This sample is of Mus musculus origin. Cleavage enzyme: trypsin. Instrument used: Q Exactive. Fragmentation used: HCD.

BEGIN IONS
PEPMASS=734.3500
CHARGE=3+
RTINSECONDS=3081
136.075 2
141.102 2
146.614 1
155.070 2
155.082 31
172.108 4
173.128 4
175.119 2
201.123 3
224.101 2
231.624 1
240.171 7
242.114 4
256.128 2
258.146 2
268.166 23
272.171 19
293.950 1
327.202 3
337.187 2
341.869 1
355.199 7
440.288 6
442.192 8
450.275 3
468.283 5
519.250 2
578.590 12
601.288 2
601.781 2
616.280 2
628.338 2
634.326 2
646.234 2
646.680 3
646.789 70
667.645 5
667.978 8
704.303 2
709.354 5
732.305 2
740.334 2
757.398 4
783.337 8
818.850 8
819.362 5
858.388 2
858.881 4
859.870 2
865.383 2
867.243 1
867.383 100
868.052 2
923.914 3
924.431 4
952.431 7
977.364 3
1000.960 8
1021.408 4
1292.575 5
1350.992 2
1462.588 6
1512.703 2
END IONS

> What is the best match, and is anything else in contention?
- LSPGLPASADPC[+57.0215]YDEAREPR (confidence 99%)

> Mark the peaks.
y15^2 867.383
y10^2 646.789
internal PG 155.082
internal PGL 268.166
y2 272.171
y14^2 818.850
y13^2 783.337
y18^3 13C 667.978
internal PASAD 442.192
y18^2 1000.960
y17^2 952.431
b4 355.199
a5 440.288
b5 468.283
y18^3 667.645
y10 1292.575
y6 757.398
a2 173.128
internal SPG 242.114
b5-H2O 450.275
a4 327.202
b2 201.123
y16^2 923.914
immonium Y 136.075
b4-H2O 337.187
y11^2 704.303
y1 175.119
y15-H2O^2 858.388
internal PAS 256.128